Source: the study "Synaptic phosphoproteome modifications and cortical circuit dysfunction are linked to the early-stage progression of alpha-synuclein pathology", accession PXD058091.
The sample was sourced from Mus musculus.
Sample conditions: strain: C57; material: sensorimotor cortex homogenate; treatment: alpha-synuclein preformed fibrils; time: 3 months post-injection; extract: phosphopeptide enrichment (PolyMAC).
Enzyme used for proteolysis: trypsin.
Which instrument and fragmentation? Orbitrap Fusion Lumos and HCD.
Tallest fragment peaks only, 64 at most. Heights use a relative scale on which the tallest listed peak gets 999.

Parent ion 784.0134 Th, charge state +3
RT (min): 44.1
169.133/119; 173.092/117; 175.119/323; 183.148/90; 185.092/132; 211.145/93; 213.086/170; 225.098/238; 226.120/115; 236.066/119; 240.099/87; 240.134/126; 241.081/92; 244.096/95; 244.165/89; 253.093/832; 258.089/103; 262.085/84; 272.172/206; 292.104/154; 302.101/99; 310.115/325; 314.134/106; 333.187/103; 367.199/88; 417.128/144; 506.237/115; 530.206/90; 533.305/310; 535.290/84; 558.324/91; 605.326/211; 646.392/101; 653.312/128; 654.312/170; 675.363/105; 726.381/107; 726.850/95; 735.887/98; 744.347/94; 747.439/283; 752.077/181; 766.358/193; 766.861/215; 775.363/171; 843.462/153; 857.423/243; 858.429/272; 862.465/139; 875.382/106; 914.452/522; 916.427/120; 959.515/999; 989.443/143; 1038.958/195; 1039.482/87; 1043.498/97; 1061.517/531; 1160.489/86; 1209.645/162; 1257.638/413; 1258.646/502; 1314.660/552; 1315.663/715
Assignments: 175.12 [y1+], 302.10 [b3+], 314.13 [internal PDT], 333.19 [y3+], 417.13 [b4+], 530.21 [b5+], 533.31 [y5+], 535.29 [y10-H2O++], 646.39 [y6+], 747.44 [y7+], 862.47 [y8+], 959.52 [y9+]
Best candidate: DGEDLDSQGDGSSQPDTISIASR, highly likely
Mods: none; Monoisotopic mass: 2349.0204 Da; Mass error: -0.9 ppm; Explained intensity: 21%; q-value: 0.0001; Protein match: Triple functional domain protein (Trio, Q0KL02); Protein positions: 1621-1643; Organism: Mus musculus; Precursor neutral mass: 2349.018 Da; Residues the ladder does not order: D1-E3, D6-Q14, S19-I20, A21-S22